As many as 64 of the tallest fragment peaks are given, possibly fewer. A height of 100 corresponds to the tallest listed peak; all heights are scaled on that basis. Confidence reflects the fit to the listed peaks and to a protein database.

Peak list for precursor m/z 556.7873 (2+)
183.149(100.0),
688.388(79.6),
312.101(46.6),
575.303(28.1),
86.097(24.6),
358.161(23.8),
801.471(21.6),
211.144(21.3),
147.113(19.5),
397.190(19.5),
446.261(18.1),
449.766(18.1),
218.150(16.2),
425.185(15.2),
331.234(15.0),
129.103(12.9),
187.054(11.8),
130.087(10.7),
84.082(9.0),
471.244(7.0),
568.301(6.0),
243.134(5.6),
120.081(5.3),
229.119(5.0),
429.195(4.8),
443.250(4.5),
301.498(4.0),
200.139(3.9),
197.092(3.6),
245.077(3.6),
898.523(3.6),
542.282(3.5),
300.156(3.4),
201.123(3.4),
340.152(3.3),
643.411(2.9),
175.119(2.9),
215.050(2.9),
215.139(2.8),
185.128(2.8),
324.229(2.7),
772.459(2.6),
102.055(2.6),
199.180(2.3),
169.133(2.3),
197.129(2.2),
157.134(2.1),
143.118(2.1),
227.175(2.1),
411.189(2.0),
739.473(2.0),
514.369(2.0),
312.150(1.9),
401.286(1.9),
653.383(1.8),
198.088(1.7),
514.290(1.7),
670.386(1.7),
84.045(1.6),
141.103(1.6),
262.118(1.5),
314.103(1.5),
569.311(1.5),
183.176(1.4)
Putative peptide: C(+39.99)APILEDLAK, probability 0.75
Observed mass: 1111.560 Da
Peak identities: y(1) (147.113) | y(2) (218.150) | y(3) (331.234) | y(4) (446.261) | y(5) (575.303) | y(6) (688.388) | y(7) (801.471) | y(8) (898.523) | y(8)^2+ (449.766) | b(2) (215.050) | b(3) (312.101) | b(4) (425.185) | y(1)-18 (129.103) | y(1)-17 (130.087) | y(2)-18 (200.139) | y(2)-17 (201.123) | a(2) (187.054) | a(4) (397.190) | int LA-28 (157.134) | int PI-28 (183.149) | int LA (185.128) | int IL-28 (199.180) | int PI (211.144) | int LE-28 (215.139) | int IL (227.175) | int DL (229.119) | int LE (243.134) | int ED (245.077) | int DLA (300.156) | int PIL (324.229) | int LED-18 (340.152) | int LED (358.161) | int EDLA (429.195) | int ILED (471.244) | int PILED (568.301) | immonium E-18 (84.045) | immonium K-17 (84.082) | immonium L/I (86.097) | immonium E (102.055)

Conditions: Source organism: Streptomyces peucetius subsp. caesius. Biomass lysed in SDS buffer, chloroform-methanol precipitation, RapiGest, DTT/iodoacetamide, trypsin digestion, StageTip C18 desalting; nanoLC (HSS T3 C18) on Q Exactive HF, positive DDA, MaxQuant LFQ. Digestion was done with trypsin. Fragmentation: HCD; instrument: Q Exactive HF.